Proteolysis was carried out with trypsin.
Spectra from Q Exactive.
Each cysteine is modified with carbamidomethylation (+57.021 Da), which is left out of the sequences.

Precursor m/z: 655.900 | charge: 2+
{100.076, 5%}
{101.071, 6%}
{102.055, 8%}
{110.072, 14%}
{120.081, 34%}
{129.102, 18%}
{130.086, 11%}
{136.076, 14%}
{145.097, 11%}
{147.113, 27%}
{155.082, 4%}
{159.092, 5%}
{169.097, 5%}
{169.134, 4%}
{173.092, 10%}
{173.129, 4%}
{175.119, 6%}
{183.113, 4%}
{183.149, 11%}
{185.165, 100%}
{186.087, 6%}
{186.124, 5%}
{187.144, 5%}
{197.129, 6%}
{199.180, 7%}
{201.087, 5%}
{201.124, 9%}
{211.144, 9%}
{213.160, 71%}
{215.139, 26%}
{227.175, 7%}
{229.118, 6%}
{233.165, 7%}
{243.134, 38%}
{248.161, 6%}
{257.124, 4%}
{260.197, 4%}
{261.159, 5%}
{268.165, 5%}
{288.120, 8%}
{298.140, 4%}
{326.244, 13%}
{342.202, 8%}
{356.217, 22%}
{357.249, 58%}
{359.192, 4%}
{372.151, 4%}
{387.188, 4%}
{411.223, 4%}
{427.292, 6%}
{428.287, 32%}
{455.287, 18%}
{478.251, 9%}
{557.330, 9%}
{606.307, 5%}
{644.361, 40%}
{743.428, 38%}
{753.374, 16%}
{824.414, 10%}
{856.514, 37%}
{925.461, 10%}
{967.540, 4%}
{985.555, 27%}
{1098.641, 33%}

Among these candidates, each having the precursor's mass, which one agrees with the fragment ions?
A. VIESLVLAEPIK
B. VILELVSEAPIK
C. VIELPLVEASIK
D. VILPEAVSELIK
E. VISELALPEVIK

VILELVSEAPIK, choice B. b and y ions matched: 7 for A, 13 for B, 7 for C, 6 for D and 4 for E.

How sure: very strong, 99%
Interpreted peaks: 102.055 imm E; 129.102 y1-H2O+; 130.086 y1-NH3+; 147.113 y1+; 169.097 int AP; 173.092 int EA-CO; 183.149 int PI-CO; 185.165 a2+; 199.180 int IL-CO; 201.087 int EA; 211.144 int PI; 213.160 b2+; 215.139 int LE-CO; 227.175 int IL; 243.134 int LE; 260.197 y2+; 288.120 int SEA; 298.140 int EAP; 326.244 b3+; 342.202 int ELV; 356.217 int ILE; 357.249 y3+; 387.188 int VSEA; 411.223 int EAPI; 427.292 a4+; 428.287 y4+; 455.287 b4+; 557.330 y5+; 644.361 y6+; 743.428 y7+; 856.514 y8+; 967.540 y9-H2O+; 985.555 y9+; 1098.641 y10+